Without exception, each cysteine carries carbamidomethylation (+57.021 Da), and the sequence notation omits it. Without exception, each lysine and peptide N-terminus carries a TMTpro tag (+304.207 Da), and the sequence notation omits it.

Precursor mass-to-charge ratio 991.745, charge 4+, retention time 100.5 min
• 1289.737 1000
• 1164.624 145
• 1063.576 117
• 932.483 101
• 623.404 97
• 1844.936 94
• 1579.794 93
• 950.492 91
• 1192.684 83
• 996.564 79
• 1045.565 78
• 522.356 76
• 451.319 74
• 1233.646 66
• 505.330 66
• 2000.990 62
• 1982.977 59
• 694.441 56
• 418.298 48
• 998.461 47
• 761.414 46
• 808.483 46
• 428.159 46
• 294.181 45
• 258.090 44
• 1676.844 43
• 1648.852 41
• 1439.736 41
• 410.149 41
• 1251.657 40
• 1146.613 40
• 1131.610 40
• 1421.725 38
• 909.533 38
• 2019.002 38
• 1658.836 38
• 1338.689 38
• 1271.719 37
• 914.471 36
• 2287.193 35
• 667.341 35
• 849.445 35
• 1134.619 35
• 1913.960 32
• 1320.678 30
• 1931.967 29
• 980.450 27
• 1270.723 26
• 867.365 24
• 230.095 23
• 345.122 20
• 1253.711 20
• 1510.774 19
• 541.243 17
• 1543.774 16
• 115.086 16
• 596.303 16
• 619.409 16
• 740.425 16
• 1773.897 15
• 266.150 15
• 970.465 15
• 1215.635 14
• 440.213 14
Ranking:
- ISPCSTLTSSTAS[+79.9663]PPASSPCSTLPPVSTNATAK: 98%
PTMs: phosphorylation on S13; Elemental formula: C152[13C]14H278N39[15N]4O61PS2; Monoisotopic mass: 3962.9503 Da; Matched intensity: 80%; Backbone bonds with an ion: 20 of 32; Protein match: Protein TANC2 (Tanc2, F1LTE0); Residues: 128-160; Order taken from the database: P3-S5, P14-L23, P25-V26
Peak assignments: 1289.737: y10, 1164.624: b8, 1063.576: b7, 932.483: b6-H2O, 623.404: y3, 1844.936: b16-H3PO4, 1579.794: b13-H3PO4, 950.492: b6, 1192.684: y9, 996.564: y7, 1045.565: b7-H2O, 522.356: y2, 451.319: y1, 1233.646: b9-H2O, 505.330: b2, 694.441: y4, 418.298: b1, 808.483: y5, 294.181: int PPV, 258.090: int PC, 1676.844: b14-H3PO4, 1439.736: b11, 1251.657: b9, 1146.613: b8-H2O, 1421.725: b11-H2O, 909.533: y6, 2019.002: b18-H3PO4, 1338.689: b10, 1271.719: y10-H2O, 2287.193: y20, 849.445: b5, 1320.678: b10-H2O, 1931.967: b17-H3PO4, 230.095: int PC-CO, 345.122: int SPC, 1510.774: b12, 596.303: int PPVSTN, 1773.897: b15-H3PO4, 266.150: int PPA, 440.213: int PPASS

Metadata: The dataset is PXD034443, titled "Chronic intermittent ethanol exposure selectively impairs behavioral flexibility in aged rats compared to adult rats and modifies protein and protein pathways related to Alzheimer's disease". Organism(s): Rattus norvegicus. The sample: material: hippocampus; time: young adult (8 weeks old at start); extract: phosphopeptide enrichment; tmt mix: ethanol gavage and water gavage rats; fraction: 10. Proteolytic enzyme: trypsin. Run on Q Exactive HF.